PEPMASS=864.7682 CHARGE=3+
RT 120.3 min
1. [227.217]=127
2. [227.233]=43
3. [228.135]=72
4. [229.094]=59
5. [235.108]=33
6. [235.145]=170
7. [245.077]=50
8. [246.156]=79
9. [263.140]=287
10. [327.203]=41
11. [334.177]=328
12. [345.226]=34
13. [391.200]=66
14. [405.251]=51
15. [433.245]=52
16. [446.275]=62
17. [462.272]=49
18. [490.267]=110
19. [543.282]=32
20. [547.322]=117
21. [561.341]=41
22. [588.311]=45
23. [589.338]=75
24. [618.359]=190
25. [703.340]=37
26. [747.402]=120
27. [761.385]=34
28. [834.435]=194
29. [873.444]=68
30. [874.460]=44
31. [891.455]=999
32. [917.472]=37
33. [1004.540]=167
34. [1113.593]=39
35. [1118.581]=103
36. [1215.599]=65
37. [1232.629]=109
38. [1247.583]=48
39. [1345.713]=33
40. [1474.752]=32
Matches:
1) VYAVGVGDIEDELNNLGSEATTVAR [0.99]
PTMs: none
Elemental formula: C110H178N30O42
Matched intensity: 91%
Source protein: Uncharacterized protein col6a3 isoform X1 (col6a3, A0AC58GGD6)
Taxon: Danio rerio
Order not fixed by the main ion series: V1-Y2, G7-D8, I9-D11, A24-R25
Marked peaks: 246.156 -> y2 | 345.226 -> y3 | 446.275 -> y4 | 547.322 -> y5 | 618.359 -> y6 | 747.402 -> y7 | 834.435 -> y8 | 891.455 -> y9 | 1004.540 -> y10 | 1118.581 -> y11 | 1232.629 -> y12 | 1345.713 -> y13 | 1474.752 -> y14 | 263.140 -> b2 | 334.177 -> b3 | 433.245 -> b4 | 490.267 -> b5 | 589.338 -> b6 | 761.385 -> b8 | 1247.583 -> b12 | 873.444 -> y9-H2O | 1215.599 -> y12-NH3 | 235.145 -> a2 | 405.251 -> a4 | 462.272 -> a5 | 561.341 -> a6 | 228.135 -> internal-LN | 229.094 -> internal-NN | 235.108 -> internal-YA | 245.077 -> internal-ED | 327.203 -> internal-AVGV | 391.200 -> internal-YAVG

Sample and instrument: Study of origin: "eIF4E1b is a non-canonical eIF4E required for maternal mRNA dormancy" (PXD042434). Biological source: Danio rerio. The proteins underwent trypsin digestion. Acquired with HCD fragmentation.